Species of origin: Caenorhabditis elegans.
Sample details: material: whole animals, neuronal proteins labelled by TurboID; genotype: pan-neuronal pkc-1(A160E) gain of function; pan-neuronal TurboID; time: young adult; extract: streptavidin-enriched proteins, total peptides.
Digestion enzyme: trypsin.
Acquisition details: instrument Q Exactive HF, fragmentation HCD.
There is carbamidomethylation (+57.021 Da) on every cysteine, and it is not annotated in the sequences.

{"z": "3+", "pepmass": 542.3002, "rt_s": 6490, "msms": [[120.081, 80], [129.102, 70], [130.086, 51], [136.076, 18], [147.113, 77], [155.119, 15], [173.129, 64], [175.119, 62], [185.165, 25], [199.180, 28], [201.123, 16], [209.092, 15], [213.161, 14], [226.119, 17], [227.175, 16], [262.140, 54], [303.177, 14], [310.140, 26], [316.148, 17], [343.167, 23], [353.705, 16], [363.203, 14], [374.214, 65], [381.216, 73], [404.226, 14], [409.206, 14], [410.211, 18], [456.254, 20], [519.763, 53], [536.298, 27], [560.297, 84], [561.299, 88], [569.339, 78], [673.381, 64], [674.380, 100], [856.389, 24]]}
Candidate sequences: {"RADLIHTACVLLDK": "firm, 99%"}
Modifications: only the fixed ones | Formula: C70H121N21O21S | Theoretical neutral mass: 1623.8767 Da | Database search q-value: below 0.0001 | Protein: U5 small nuclear ribonucleoprotein 200 kDa helicase (snrp-200, Q9U2G0) | Species: Caenorhabditis elegans | Measured neutral mass: 1623.879 Da
Interpreted peaks: 147.113 is y1 +K | 262.140 is y2 +D | 374.214 is y6++ | 343.167 is b3 +RAD | 456.254 is b4 +L | 569.339 is b5 +I | 353.705 is b6++ +H | 404.226 is b7++ +T | 519.763 is b9++ +AC | 129.102 is y1-H2O | 130.086 is y1-NH3 | 560.297 is b10-H2O++ | 673.381 is b12-H2O++ | 536.298 is p-H2O+++ | 185.165 is int(VL-CO) | 199.180 is int(LI-CO) | 213.161 is int(VL) | 227.175 is int(LI)